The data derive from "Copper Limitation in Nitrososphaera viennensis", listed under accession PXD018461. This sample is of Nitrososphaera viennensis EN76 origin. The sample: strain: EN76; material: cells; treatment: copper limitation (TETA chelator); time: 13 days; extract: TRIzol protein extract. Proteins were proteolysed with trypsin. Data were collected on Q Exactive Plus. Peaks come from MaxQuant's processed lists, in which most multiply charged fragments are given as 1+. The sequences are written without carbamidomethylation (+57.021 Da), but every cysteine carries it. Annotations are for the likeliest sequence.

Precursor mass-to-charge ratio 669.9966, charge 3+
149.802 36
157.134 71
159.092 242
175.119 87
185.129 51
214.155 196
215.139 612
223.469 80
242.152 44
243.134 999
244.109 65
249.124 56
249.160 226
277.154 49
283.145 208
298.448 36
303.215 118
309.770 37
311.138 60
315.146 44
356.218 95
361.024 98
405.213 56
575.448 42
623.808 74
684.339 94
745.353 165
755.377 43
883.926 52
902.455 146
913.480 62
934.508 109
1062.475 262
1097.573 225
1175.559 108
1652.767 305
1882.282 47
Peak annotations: {"y2 +RK": 303.22, "y5 +HED": 684.34, "y6 +A": 755.38, "y7 +F": 902.46, "y8 +C": 1062.48, "y9 +L": 1175.56, "y10 2+ +A": 623.81, "y12 2+ +GW": 745.35, "y13 +Y": 1652.77, "b2 +LE": 243.13, "b3 +I": 356.22, "a2": 215.14, "int AL-CO": 157.13, "int AL": 185.13, "int GW": 244.11, "int IY-CO": 249.16, "int IY": 277.15, "int GWA": 315.15, "imm(W)": 159.09}
Best candidate: LEIYGWALCFAHEDRK
Conf.: very strong
Alternatives: -
Chemical formula: C92H134N24O25S
Calculated monoisotopic mass: 2006.9673 Da
Precursor mass error: +0.3 ppm
Protein: 3-hydroxybutyryl-CoA dehydratase (NVIE_008340, A0A060HPB6)
Location: 259-274
Precursor neutral mass: 2006.968 Da
Residues whose order the peaks leave open: L1-E2, G5-W6, H12-D14, R15-K16